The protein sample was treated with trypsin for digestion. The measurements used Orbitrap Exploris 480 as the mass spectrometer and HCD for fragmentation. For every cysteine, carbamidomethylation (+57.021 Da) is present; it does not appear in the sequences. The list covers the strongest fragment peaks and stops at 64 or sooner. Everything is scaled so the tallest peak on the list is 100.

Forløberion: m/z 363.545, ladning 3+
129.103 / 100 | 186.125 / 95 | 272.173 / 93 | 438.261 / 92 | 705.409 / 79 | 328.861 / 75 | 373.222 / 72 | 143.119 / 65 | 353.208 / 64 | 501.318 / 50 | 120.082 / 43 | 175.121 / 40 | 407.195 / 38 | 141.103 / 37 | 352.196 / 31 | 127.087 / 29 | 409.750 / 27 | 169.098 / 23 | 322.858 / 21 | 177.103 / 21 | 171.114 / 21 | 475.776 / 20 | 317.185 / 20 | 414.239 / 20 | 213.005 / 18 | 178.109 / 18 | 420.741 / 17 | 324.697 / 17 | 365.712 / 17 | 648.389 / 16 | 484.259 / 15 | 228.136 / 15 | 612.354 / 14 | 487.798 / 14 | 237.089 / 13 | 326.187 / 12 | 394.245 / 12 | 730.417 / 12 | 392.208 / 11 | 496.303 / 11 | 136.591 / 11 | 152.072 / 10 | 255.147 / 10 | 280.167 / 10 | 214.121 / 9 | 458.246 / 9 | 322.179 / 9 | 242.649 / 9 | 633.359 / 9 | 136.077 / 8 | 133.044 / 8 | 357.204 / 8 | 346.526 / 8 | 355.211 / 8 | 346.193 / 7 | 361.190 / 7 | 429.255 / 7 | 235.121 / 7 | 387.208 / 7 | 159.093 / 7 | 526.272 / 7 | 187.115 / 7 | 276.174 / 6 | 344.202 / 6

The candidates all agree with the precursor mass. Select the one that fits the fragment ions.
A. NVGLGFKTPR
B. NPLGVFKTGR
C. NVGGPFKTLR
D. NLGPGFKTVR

NVGLGFKTPR, labeled A. Tally of matched b and y ions: 14 for A, 3 for B, 5 for C and 3 for D.

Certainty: confident, 99%
Matched peaks: 120.082 is F immonium | 136.591 is y2(2+) | 143.119 is int(GL-28) | 171.114 is int(GL) | 175.121 is y1 | 178.109 is y3-18(2+) | 186.125 is a2 | 187.115 is y3(2+) | 214.121 is b2 | 228.136 is int(GLG) | 242.649 is y4-17(2+) | 255.147 is y2-17 | 272.173 is y2 | 276.174 is int(FK) | 324.697 is y5(2+) | 344.202 is y6-18(2+) | 353.208 is y6(2+) | 355.211 is y3-18 | 373.222 is y3 | 409.750 is y7(2+) | 429.255 is y8-18(2+) | 438.261 is y8(2+) | 487.798 is y9(2+) | 501.318 is y4 | 648.389 is y5 | 705.409 is y6